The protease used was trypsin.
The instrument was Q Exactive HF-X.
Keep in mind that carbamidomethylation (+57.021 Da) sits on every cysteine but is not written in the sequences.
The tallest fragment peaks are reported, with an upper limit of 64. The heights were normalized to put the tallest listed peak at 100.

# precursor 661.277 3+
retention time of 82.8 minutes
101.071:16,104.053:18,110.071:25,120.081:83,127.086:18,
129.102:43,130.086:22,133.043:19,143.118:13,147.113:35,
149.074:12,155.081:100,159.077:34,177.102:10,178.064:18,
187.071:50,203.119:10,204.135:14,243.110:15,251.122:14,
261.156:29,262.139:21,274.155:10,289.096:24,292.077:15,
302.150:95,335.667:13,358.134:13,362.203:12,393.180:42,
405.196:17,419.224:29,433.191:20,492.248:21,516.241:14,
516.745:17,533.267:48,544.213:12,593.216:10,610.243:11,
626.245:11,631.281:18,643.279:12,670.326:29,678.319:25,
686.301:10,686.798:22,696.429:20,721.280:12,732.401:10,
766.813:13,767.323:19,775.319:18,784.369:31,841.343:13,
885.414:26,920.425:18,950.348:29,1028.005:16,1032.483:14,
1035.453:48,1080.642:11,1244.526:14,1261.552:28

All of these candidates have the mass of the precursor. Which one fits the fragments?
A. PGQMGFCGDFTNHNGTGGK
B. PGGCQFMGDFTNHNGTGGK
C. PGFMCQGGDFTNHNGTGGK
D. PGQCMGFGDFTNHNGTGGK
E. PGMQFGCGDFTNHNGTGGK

C fits best.

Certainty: 99%
Fragment annotation: 101.07 [imm Q]; 104.05 [imm M]; 110.07 [imm H]; 120.08 [imm F]; 127.09 [a2]; 129.10 [y1-H2O]; 130.09 [y1-NH3]; 133.04 [imm C(cam)]; 147.11 [y1]; 155.08 [b2]; 159.08 [internal GT]; 204.14 [y2]; 243.11 [internal QGG]; 261.16 [y3]; 274.16 [a3]; 289.10 [internal CQ]; 292.08 [internal MC]; 302.15 [b3]; 335.67 [y7++]; 358.13 [internal QGGD]; 362.20 [y4]; 405.20 [a4]; 419.22 [y5]; 433.19 [b4]; 516.24 [y6-NH3]; 516.75 [y10++]; 533.27 [y6]; 593.22 [b5]; 631.28 [y13++]; 670.33 [y7]; 686.30 [y14-H2O++]; 686.80 [y14-NH3++]; 721.28 [b6]; 766.81 [y15-NH3++]; 775.32 [y15++]; 784.37 [y8]; 885.41 [y9]; 950.35 [b9]; 1032.48 [y10]; 1244.53 [y13-NH3]; 1261.55 [y13]